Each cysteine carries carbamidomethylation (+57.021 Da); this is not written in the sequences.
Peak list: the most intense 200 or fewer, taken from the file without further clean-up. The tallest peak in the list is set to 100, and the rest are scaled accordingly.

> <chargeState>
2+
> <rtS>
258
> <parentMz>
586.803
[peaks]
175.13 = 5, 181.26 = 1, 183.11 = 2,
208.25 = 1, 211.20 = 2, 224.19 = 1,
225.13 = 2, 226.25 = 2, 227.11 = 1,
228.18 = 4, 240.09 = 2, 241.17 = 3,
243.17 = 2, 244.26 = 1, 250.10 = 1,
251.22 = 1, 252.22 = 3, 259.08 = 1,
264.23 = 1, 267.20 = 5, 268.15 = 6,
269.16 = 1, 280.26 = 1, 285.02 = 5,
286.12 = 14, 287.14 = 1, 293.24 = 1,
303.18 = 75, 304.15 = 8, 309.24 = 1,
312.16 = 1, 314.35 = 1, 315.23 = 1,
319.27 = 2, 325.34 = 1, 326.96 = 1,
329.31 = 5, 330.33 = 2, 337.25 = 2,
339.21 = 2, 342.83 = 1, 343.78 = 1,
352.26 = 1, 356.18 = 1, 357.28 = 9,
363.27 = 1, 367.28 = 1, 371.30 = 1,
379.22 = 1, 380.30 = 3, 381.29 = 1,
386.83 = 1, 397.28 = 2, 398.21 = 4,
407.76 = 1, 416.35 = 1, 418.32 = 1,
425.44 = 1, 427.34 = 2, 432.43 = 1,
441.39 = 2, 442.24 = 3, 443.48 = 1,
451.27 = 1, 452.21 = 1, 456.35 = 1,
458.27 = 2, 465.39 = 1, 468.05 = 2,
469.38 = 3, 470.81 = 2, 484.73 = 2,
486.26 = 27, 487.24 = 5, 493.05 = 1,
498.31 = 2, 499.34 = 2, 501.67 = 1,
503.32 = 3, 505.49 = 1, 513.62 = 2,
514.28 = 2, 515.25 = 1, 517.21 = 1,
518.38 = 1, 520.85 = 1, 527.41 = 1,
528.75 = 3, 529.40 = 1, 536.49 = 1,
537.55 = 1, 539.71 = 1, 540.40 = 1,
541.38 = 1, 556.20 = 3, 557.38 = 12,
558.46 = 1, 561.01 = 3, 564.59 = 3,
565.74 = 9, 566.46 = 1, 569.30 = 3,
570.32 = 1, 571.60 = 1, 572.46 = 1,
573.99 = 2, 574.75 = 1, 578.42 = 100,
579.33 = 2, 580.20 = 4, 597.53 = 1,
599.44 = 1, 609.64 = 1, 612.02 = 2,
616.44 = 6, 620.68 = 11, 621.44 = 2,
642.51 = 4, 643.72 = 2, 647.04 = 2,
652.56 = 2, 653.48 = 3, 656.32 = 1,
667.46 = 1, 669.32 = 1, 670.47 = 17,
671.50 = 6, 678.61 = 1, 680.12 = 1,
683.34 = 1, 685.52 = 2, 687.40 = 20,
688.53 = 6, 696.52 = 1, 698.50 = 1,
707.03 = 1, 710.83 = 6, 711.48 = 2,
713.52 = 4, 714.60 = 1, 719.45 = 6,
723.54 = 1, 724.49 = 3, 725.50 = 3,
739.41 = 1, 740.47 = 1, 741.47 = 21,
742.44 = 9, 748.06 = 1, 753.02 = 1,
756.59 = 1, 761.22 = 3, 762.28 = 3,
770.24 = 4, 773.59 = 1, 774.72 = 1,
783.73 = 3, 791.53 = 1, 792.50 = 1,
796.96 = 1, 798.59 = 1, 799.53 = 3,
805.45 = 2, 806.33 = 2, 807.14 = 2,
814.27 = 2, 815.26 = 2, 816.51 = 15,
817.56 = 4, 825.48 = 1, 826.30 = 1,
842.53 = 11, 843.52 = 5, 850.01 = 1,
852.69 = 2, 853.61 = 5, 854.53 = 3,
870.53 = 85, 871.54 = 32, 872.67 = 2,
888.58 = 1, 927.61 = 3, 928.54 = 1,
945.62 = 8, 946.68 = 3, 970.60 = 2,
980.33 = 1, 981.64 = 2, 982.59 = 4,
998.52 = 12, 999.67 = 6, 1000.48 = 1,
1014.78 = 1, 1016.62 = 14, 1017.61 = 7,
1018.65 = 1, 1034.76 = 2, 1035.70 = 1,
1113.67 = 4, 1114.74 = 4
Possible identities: {"RAEEALAEQR": "secure, 99%"}
Elemental formula: C47H81N17O18
Protein: Uncharacterized protein (Tb05.45E22.420, Q57Z37)
Protein positions: 119-128
Order not fixed by the main ion series: none
What each peak is:
- 175.13: y1
- 228.18: b2
- 303.18: y2
- 329.31: a3
- 339.21: b3-H2O
- 357.28: b3
- 458.27: a4
- 469.38: b4-NH3
- 486.26: b4
- 487.24: b4 isotope
- 503.32: y4
- 557.38: b5
- 558.46: b5 isotope
- 616.44: y5
- 653.48: b6-NH3
- 670.47: b6
- 671.50: b6 isotope
- 687.40: y6
- 688.53: y6 isotope
- 713.52: a7
- 724.49: b7-NH3
- 741.47: b7
- 742.44: b7 isotope
- 799.53: y7-NH3
- 816.51: y7
- 817.56: y7 isotope
- 842.53: a8
- 870.53: b8
- 871.54: b8 isotope
- 927.61: y8-H2O
- 928.54: y8-H2O isotope
- 945.62: y8
- 946.68: y8 isotope
- 998.52: b9
- 999.67: b9 isotope
- 1016.62: y9
- 1017.61: y9 isotope

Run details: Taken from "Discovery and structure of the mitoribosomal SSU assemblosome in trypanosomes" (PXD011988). This one is from Trypanosoma brucei brucei TREU927. Sample conditions: strain: TREU927; material: affinity-purified mitoribosomal small subunit assembly intermediate. Digestion enzyme: trypsin. The instrument in this experiment was LTQ Orbitrap Elite. Fragment masses are of low resolution, good to about 0.5 m/z.